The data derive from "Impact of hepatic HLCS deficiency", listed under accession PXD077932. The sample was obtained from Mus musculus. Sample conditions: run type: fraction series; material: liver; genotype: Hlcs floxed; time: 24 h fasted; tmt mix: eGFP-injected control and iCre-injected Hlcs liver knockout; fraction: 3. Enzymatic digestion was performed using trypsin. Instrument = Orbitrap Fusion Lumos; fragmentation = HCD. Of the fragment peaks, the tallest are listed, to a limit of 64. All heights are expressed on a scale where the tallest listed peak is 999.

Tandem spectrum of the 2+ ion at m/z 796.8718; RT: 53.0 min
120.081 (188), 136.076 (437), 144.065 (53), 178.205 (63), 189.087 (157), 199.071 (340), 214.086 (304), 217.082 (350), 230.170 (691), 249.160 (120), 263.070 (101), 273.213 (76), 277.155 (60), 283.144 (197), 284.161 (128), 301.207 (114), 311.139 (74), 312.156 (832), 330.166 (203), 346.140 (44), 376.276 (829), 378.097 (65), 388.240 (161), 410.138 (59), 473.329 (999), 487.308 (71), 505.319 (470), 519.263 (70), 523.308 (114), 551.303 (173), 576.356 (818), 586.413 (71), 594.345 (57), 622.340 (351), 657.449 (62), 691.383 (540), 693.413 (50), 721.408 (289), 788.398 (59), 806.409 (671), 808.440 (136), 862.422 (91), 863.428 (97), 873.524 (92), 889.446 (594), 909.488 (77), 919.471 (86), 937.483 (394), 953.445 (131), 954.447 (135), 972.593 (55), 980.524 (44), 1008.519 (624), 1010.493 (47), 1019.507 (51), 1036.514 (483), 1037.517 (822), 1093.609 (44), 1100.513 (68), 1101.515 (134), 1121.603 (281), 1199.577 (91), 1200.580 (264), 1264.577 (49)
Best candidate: DTLYFM[Oxidation]DDAEK[TMT6plex]
How sure: 99%
Modified residues: oxidation on M6 and a TMT 6/10/11-plex tag on K11 | Formula: C67[13C]4H106N13[15N]O25S | Theoretical neutral mass: 1591.7279 Da | Mass error: +0.7 ppm | Share of listed intensity explained: 57% | Backbone bonds with an ion: 9 of 10 | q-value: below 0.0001 | Taxon: Mus musculus
Explained peaks:
120.081 188 imm(F)
136.076 437 imm(Y)
144.065 53 ?
178.205 63 ?
189.087 157 a2
199.071 340 b2-H2O
214.086 304 ?
217.082 350 b2
230.170 691 tag ion
249.160 120 int(LY-CO)
263.070 101 int(M[Oxidation]D)
273.213 76 ?
277.155 60 int(LY)
283.144 197 int(YF-CO)
284.161 128 ?
301.207 114 ?
311.139 74 int(YF)
312.156 832 b3-H2O
330.166 203 b3
346.140 44 ?
376.276 829 y1
378.097 65 int(M[Oxidation]DD)
388.240 161 ?
410.138 59 int(FM[Oxidation]D)
473.329 999 ?
487.308 71 y2-H2O
505.319 470 y2
519.263 70 ?
523.308 114 ?
551.303 173 ?
576.356 818 y3
586.413 71 ?
594.345 57 ?
622.340 351 ?
657.449 62 ?
691.383 540 y4
693.413 50 ?
721.408 289 ?
788.398 59 y5-H2O
806.409 671 y5
808.440 136 ?
862.422 91 ?
863.428 97 ?
873.524 92 ?
889.446 594 y6-CH4SO
909.488 77 ?
919.471 86 ?
937.483 394 ?
953.445 131 y6
954.447 135 y6 iso1
972.593 55 ?
980.524 44 ?
1008.519 624 ?
1010.493 47 ?
1019.507 51 ?
1036.514 483 y7-CH4SO
1037.517 822 ?
1093.609 44 ?
1100.513 68 y7
1101.515 134 ?
1121.603 281 ?
1199.577 91 y8-CH4SO
1200.580 264 ?
1264.577 49 ?